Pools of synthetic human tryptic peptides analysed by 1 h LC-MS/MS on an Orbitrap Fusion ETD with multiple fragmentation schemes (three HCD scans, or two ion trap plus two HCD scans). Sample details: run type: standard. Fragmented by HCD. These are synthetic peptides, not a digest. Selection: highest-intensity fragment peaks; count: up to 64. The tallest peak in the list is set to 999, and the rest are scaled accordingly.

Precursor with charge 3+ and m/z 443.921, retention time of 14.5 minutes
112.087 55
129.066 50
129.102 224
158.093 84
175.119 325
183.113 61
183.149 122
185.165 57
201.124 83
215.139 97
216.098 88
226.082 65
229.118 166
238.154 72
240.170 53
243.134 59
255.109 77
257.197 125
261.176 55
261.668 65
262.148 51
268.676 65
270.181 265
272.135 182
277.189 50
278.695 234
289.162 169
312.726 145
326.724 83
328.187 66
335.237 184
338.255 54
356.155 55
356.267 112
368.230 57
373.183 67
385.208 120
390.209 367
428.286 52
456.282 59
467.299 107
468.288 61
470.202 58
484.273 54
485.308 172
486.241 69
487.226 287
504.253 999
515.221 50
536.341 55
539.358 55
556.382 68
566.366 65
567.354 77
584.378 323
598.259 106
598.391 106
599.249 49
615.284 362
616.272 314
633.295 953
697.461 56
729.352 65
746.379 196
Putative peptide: KKVEVLENTNR
Estimated confidence: high
Close rivals: none found
Share of listed intensity explained: 72%; Precursor neutral mass: 1328.741 Da
Fragment matches: 112.087: immonium R-17; 129.102: b2(2+); 158.093: y1-17; 175.119: y1; 201.124: int. VE-28; 215.139: int. LE-28; 216.098: int. NT; 229.118: int. VE; 240.170: b2-17; 243.134: int. LE; 257.197: b2; 272.135: y2-17; 289.162: y2; 328.187: int. VEV; 338.255: b3-18; 356.267: b3; 373.183: y3-17; 390.209: y3; 456.282: int. KVEV; 467.299: b4-18; 485.308: b4; 486.241: y4-18; 487.226: y4-17; 504.253: y4; 556.382: a5; 566.366: b5-18; 567.354: b5-17; 584.378: b5; 615.284: y5-18; 616.272: y5-17; 633.295: y5; 697.461: b6; 729.352: y6-17; 746.379: y6